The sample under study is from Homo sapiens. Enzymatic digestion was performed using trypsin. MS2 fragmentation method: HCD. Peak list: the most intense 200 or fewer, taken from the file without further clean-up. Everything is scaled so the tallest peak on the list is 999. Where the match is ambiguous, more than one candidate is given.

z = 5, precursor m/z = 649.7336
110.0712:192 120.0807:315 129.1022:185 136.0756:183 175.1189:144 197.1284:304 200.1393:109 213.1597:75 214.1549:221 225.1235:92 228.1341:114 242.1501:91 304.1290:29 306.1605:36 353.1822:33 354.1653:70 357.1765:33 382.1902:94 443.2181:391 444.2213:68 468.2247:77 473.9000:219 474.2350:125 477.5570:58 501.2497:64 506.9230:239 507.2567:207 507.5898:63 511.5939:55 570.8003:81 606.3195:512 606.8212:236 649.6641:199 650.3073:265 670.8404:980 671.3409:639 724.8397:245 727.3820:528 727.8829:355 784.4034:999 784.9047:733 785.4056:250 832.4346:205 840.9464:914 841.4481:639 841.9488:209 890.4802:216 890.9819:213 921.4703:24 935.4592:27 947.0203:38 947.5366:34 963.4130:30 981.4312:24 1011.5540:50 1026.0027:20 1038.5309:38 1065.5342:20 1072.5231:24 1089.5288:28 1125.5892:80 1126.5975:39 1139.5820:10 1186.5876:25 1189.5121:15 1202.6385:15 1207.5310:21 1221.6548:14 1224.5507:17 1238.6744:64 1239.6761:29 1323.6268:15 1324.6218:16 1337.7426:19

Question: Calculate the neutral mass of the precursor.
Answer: Result 3243.632 Da; calc: (m/z − 1.00728) × 5.

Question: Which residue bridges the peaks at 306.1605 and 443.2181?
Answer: The residue matching the gap of 137.0576 is histidine (H), residue mass 137.0589.

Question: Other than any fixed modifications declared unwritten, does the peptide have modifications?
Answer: Negative.

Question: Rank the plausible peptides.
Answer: QLEETQHDKDQLVLNIEALRAELDHMR
Match confidence: very strong, 99%

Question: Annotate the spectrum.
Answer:
ion	m/z
imm. H	110.0712
y(1)	175.1189
int. LN-CO	200.1393
int. LV	213.1597
a(2)	214.1549
b(2)-NH3	225.1235
int. LN	228.1341
b(2)	242.1501
y(2)	306.1605
b(3)-H2O	353.1822
b(3)-NH3	354.1653
int. DQL	357.1765
y(3)	443.2181
y(3) iso1	444.2213
y(9)^2	570.8003
y(10)^2	606.3195
y(10)^2 iso1	606.8212
y(11)^2	670.8404
y(11)^2 iso1	671.3409
b(12)-NH3^2	724.8397
y(12)^2	727.3820
y(12)^2 iso1	727.8829
y(13)^2	784.4034
y(13)^2 iso1	784.9047
y(13)^2 iso2	785.4056
y(14)-NH3^2	832.4346
y(14)^2	840.9464
y(14)^2 iso1	841.4481
y(14)^2 iso2	841.9488
y(15)^2	890.4802
y(15)^2 iso1	890.9819
y(16)^2	947.0203
b(8)-H2O	963.4130
b(8)	981.4312
b(10)-NH3	1207.5310
b(10)	1224.5507

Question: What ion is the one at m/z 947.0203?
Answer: The ion y(16)^2 gives the peak at m/z 947.0203; it corresponds to the last 16 residues (LVLNIEALRAELDHMR), charge 2+.

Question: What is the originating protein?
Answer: Liprin-alpha-1 (PPFIA1, Q13136), residues 489 to 515.